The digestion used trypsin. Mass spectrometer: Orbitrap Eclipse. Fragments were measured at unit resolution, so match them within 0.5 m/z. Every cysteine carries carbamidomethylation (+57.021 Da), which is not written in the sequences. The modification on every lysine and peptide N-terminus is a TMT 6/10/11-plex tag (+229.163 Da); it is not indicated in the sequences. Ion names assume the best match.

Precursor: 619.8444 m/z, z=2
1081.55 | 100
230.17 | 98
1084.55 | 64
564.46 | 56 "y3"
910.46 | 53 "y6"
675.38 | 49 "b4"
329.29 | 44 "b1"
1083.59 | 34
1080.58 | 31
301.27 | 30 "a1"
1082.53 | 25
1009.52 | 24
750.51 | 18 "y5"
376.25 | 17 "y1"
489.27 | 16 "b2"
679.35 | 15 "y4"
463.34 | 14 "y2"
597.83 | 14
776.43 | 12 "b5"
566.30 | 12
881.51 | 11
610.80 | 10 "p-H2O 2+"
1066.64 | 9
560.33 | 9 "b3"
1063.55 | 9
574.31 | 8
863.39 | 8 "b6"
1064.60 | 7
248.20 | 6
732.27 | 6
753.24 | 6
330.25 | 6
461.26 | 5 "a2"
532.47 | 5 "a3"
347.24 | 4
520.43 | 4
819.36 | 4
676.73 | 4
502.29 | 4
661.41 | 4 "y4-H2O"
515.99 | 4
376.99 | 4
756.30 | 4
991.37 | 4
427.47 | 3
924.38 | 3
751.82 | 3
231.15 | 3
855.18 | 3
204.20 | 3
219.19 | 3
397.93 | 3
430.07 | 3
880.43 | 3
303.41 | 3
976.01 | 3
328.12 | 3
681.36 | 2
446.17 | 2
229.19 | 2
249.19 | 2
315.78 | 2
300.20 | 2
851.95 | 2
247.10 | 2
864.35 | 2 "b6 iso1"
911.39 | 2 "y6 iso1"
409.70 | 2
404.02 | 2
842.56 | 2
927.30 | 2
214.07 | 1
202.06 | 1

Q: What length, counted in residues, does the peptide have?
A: 7 residues in total.

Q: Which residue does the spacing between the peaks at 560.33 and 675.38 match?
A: The peaks are 115.05 apart, matching aspartate (D) with residue mass 115.03.

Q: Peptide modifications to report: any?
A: No, none.

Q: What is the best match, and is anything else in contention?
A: VCADTSK (confidence 0.99)

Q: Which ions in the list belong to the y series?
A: y1, y2, y3, y4, y5 and y6.